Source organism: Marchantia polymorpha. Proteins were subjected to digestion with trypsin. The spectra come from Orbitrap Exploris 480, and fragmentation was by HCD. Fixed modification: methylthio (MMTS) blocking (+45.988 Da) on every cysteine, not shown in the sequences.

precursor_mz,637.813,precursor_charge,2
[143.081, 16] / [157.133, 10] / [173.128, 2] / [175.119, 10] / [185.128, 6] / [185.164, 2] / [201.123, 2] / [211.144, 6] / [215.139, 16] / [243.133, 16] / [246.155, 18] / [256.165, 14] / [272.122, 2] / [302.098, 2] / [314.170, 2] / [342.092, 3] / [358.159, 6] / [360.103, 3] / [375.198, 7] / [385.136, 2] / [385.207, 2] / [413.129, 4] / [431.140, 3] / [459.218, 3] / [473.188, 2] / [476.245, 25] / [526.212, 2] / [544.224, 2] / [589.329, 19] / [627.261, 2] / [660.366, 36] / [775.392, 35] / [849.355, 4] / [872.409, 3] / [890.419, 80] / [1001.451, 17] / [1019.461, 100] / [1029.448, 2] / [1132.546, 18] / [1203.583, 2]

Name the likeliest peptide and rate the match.
- AAIESPSSEDLR - very high, 98%

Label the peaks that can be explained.
1019.461 y9, 890.419 y8, 1132.546 y10, 1001.451 y9-H2O, 215.139 internal IE-CO, 143.081 b2, 243.133 internal IE, 256.165 b3, 175.119 y1, 157.133 internal AI-CO, 185.128 internal AI, 358.159 internal EDL, 385.207 b4, 314.170 internal AIE, 272.122 internal SPS, 1203.583 y11

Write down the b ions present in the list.
b2, b3 and b4.

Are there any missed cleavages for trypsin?
Zero missed sites.

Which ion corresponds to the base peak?
The peak at m/z 1019.461 is the ion y9, which here means the last 9 residues (ESPSSEDLR), charge 1+.

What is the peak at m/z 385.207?
mz=385.207; ion=b4; description=the first 4 residues (AAIE), charge 1+